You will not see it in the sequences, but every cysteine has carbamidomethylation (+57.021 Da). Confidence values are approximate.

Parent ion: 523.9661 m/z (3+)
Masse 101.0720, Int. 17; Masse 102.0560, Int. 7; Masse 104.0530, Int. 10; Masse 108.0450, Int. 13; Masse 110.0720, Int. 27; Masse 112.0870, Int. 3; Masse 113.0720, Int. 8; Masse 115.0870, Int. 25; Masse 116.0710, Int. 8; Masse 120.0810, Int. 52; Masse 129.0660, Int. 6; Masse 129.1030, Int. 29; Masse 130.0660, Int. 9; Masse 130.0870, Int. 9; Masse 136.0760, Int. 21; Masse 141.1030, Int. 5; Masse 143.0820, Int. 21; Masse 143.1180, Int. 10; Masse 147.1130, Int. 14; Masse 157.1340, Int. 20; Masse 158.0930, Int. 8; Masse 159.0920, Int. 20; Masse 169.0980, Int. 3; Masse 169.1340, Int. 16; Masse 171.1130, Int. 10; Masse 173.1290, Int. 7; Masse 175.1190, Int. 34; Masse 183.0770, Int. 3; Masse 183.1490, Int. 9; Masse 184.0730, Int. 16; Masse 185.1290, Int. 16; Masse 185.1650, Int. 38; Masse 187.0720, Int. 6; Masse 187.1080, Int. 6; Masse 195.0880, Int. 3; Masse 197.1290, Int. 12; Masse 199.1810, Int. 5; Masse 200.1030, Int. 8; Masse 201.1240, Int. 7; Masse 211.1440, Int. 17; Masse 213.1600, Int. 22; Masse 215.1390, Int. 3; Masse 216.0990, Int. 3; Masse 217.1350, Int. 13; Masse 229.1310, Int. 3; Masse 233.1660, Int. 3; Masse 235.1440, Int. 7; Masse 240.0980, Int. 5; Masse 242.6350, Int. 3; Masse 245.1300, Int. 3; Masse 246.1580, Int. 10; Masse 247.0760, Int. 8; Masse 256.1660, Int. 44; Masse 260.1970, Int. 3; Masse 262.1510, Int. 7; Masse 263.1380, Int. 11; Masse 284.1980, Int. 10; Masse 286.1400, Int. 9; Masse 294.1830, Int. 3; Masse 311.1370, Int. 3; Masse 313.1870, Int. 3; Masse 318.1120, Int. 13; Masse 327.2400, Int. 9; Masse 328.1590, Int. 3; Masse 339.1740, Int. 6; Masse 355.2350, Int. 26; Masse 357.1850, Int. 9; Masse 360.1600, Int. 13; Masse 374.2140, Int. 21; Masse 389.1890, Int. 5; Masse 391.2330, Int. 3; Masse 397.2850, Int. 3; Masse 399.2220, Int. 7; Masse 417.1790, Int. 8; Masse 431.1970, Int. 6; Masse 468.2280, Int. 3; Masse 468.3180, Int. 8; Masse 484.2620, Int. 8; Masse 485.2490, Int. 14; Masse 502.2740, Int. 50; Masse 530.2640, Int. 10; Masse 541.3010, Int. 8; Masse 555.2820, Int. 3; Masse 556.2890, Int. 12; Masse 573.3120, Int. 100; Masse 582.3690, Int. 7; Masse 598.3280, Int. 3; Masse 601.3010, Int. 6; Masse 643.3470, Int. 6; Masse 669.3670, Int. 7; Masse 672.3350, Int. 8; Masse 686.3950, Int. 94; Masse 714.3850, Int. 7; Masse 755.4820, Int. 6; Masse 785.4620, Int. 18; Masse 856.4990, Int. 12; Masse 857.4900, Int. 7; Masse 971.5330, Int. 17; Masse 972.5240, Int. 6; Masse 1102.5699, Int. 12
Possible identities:
* AALVIMDAVLAQQAR (prob. 0.99)
Calculated mass: 1568.8708 Da | Precursor mass error: +3.6 ppm | Cleavages seen: 13 of 14 | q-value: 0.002 | Protein match: Chorismate synthase aro-2 (aro-2, Q12640) | Position in protein: 382-396 | Observed mass: 1568.876 Da | Residues the ladder does not order: none
Interpreted peaks:
y1	175.12
y2	246.16
y3	374.21
y4	502.27
y5	573.31
y6	686.40
y7	785.46
y8	856.50
y9	971.53
y10	1102.57
b2	143.08
b3	256.17
b4	355.24
b5	468.32
b7	714.39
y1-17	158.09
y2-17	229.13
y3-17	357.19
y4-18	484.26
y4-17	485.25
y5-17	556.29
y6-17	669.37
a2	115.09
a4	327.24
internal-AV-28	143.12
internal-AL-28	157.13
internal-AV	171.11
internal-AL	185.13
internal-LV-28	185.17
internal-DA	187.07
internal-AQ	200.10
internal-LV	213.16
internal-IM-28	217.14
internal-IM	245.13
internal-MD	247.08
internal-ALV	284.20
internal-DAV	286.14
internal-LAQ	313.19
internal-MDA	318.11
internal-IMD	360.16
internal-DAVL	399.22
internal-MDAV	417.18
internal-IMDA	431.20
immonium Q	101.07
immonium M	104.05
immonium R-17	112.09

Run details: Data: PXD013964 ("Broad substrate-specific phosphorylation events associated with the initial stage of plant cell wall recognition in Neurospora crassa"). Organism(s): Neurospora crassa. Conditions of this sample: strain: FGSC 2489; genotype: wild type; medium: Vogel's salts, pre-grown on 2% sucrose; treatment: D-galacturonic acid + L-rhamnose; dose: 1 mM each; time: 2 minute. The protein sample was treated with trypsin for digestion. These spectra were measured on Q Exactive.